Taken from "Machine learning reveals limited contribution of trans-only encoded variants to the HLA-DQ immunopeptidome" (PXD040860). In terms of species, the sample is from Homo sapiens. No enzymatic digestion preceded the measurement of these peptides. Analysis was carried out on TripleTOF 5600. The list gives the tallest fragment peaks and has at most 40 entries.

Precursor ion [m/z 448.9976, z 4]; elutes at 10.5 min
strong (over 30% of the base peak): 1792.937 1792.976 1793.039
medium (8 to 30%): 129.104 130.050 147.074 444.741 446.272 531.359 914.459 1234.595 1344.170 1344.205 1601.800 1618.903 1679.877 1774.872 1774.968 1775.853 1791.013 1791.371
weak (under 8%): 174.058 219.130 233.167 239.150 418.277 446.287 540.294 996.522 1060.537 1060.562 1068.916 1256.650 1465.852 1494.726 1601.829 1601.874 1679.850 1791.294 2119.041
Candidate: LGKFISSPM[+15.9949]KEKGNIQ
Est. probability: 90%
PTMs: oxidation on M9
Chemical formula: C79H133N21O24S
Monoisotopic mass: 1791.9553 Da
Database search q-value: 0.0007
From protein: Cation-independent mannose-6-phosphate receptor (IGF2R, P11717)
Position in protein: 548-563
Order not shown by the fragments: G2-K3, P8-I15
What each peak is:
130.050 y1-NH3
147.074 y1
418.277 a4
444.741 precursor-NH3^4+
446.272 b4
1060.537 y9
1234.595 y11
1494.726 y13
1679.877 y15
1792.937 precursor